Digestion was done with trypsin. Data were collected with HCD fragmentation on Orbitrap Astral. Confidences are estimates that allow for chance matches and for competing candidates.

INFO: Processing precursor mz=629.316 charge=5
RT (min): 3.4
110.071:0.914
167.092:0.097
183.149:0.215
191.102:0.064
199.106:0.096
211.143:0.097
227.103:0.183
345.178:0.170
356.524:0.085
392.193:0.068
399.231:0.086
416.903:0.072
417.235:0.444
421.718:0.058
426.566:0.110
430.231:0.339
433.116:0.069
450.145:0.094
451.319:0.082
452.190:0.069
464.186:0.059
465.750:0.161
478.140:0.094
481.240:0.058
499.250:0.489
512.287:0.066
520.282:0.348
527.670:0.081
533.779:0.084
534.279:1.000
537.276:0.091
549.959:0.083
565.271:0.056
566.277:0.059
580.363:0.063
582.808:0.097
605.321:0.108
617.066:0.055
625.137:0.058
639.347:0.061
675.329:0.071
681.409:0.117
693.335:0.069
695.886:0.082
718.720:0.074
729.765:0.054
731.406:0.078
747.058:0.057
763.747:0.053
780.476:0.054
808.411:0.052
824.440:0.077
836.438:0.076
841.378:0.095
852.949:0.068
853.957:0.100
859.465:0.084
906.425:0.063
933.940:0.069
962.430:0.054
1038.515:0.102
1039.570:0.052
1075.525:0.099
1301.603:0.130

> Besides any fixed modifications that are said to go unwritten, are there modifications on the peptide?
Yes: a TMTpro tag on the N-terminus.

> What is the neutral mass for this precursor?
That works out to 3141.544 Da: (m/z − 1.00728) × 5.

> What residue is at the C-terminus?
A (alanine).

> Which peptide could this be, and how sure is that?
[+304.2071]-REGPDAHPILAADGHPELGPDGHPGPGTA (99%)

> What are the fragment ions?
y2 +TA 191.102
y4 +PG 345.178
y6 +PG 499.250
y8 +GH 693.335
y11 +GPD 962.430
y12 +L 1075.525
y14 +PE 1301.603
y18++ 841.378
y22++ 1038.515
b5 859.465
b5++ 430.231
b6++ +A 465.750
b7++ +H 534.279
b7+++ 356.524
b8++ +P 582.808
b9++ +I 639.347
b9+++ 426.566
b10++ +L 695.886
b11++ +A 731.406
b13++ +AD 824.440
b13+++ 549.959
b14++ +G 852.949
b22+++ 836.438
y6-H2O 481.240
y8-H2O 675.329
b5-NH3++ 421.718
internal-PI-CO 183.149
internal-PE-CO 199.106
internal-PI 211.143
internal-PE 227.103
H immonium 110.071

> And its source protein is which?
Integrin alpha-7 (ITGA7, Q13683), residues 1153 to 1181.

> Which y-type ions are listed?
y2, y4, y6, y8, y11, y12, y14, y18 and y22.

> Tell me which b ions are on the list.
b5, b6, b7, b8, b9, b10, b11, b13, b14 and b22.